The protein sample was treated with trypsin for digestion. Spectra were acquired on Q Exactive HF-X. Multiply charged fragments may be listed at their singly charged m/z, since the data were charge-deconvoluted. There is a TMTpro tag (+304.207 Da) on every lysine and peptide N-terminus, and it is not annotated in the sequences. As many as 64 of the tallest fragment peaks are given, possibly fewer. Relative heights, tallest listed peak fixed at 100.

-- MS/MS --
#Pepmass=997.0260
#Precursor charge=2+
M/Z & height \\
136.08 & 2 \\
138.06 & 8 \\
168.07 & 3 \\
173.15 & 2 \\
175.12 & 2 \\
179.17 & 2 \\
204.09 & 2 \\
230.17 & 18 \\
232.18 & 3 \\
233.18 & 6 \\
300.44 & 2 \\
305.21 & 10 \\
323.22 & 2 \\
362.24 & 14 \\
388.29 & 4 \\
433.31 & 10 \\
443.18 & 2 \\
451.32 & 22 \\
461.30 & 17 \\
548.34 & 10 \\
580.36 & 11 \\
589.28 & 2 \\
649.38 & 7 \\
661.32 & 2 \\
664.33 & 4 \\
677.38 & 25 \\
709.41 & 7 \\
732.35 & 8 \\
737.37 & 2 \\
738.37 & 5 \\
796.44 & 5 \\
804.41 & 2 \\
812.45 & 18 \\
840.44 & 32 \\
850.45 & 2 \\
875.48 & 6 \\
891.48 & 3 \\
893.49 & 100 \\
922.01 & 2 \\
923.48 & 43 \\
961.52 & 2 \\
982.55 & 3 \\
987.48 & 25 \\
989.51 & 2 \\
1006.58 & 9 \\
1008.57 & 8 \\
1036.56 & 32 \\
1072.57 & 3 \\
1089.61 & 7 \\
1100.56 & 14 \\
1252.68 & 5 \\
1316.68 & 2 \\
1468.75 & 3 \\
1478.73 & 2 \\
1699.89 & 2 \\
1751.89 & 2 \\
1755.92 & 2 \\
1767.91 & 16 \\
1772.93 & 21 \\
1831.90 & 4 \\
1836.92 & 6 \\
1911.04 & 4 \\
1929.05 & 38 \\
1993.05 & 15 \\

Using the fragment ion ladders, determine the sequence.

Converting the precursor at m/z 997.0260 (2+) to neutral mass gives 1992.037 Da.

Beginning at water plus a proton (19.018), read the y ions from the C-terminus:
y1 451.32: +432.30 = K(+304.21)
y2 580.36: +129.04 = E
y3 709.41: +129.05 = E
y4 796.44: +87.03 = S
y5 893.49: +97.05 = P
y6 1006.58: +113.09 = L/I
y8 1316.68: +310.10 = a gap, perhaps M(+15.99) + Y
Subtract the last y ion from the whole peptide (MH+): 676.36 = tentatively W + W, after taking off the terminal +304.21

The b-ion series, read from the N-terminus, with a start of 1.007 (one proton):
b1 362.24: +361.23 = G with the terminal +304.21
b2 461.30: +99.06 = V
b3 548.34: +87.04 = S
b4 677.38: +129.04 = E
b5 840.44: +163.06 = Y
b6 987.48: +147.04 = M(+15.99)
b7 1100.56: +113.08 = L/I

Record: peptide GVSEYM[Oxidation]IPSEEK, matched; mass 1992.037 Da, calculated. The steps do not tell L from I, so the letters chosen there are not shown by the ladders.

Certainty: 99%
Matched peaks:
m/z 893.49: y5
m/z 923.48: b6-CH4SO
m/z 1036.56: b7-CH4SO
m/z 840.44: b5
m/z 987.48: b6
m/z 677.38: b4
m/z 451.32: y1
m/z 812.45: a5
m/z 461.30: b2
m/z 1993.05: prec
m/z 362.24: b1
m/z 1100.56: b7
m/z 580.36: y2
m/z 548.34: b3
m/z 433.31: a2
m/z 305.21: whole tag
m/z 1006.58: y6
m/z 1089.61: y7-CH4SO
m/z 709.41: y3
m/z 649.38: a4
m/z 875.48: y5-H2O
m/z 796.44: y4
m/z 1252.68: y8-CH4SO
m/z 1072.57: a7
m/z 1468.75: y10-CH4SO
m/z 1478.73: b11-CH4SO
m/z 443.18: internal PSEE
m/z 136.08: imm(Y)
m/z 1316.68: y8